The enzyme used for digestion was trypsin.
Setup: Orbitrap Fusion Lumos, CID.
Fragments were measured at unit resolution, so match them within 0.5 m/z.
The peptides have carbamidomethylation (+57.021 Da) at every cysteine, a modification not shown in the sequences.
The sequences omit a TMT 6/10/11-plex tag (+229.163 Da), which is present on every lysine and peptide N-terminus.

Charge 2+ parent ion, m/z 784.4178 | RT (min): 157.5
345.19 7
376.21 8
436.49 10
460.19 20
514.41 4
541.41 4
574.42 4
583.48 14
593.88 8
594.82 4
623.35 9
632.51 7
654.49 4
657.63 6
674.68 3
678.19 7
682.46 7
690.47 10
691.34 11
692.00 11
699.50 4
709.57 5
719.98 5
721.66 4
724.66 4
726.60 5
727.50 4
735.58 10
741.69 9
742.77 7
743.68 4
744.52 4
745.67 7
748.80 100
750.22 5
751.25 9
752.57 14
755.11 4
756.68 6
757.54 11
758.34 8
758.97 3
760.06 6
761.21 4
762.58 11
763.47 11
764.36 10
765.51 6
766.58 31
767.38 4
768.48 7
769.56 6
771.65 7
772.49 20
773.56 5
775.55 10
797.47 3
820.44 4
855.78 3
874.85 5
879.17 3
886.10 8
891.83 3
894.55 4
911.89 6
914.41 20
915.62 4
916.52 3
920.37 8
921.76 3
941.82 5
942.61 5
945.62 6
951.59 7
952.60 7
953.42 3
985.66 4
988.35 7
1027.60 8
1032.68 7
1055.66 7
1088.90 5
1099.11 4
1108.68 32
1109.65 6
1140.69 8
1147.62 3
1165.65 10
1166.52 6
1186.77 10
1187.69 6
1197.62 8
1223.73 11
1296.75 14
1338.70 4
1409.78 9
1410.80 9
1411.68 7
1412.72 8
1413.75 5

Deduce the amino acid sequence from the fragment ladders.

Precursor record: m/z 784.4178 | charge 2+ | neutral mass 1566.821 Da.

y ladder as read from the C-terminus, with water plus a proton (19.018) as the base:
y 541.41: +522.39 = residues not identified by this step
y 654.49: +113.08 = L/I
y 945.62: +291.13 = a gap, perhaps C(+57.02) + M, or Q + Y
y 1108.68: +163.06 = Y
y 1223.73: +115.05 = D
Beyond the last y ion, up to the whole peptide (MH+): 344.10 = D with the terminal +229.16

In the b series, reading runs from the N-terminus and begins at a proton (1.007):
b1 345.19: +344.18 = D with the terminal +229.16
b2 460.19: +115.00 = D
b3 623.35: +163.16 = Y
b5 914.41: +291.06 = a gap, perhaps C(+57.02) + M, or Q + Y
b6 1027.60: +113.19 = L/I
b7 1140.69: +113.09 = L/I
b8 1197.62: +56.93 = G
b9 1296.75: +99.13 = V
Subtract the last b ion from the whole peptide (MH+, less water): 253.07 = a gap, perhaps P + R

What the steps support is DDY[gap 291.06]LLGV[gap 253.07]; they leave the rest open. Each L may be isoleucine.

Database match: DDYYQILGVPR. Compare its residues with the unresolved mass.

291.06: YQ, 291.122 by calculation
253.07: PR, 253.154 by calculation
The whole peptide comes to 1566.824 Da, against 1566.821 measured.

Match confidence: 99%
Identified fragments:
345.19 → b1
460.19 → b2
541.41 → y5
623.35 → b3
654.49 → y6
768.48 → b4-H2O
775.55 → precursor-H2O²⁺
914.41 → b5
945.62 → y8
1027.60 → b6
1108.68 → y9
1109.65 → y9 13C
1140.69 → b7
1197.62 → b8
1223.73 → y10
1296.75 → b9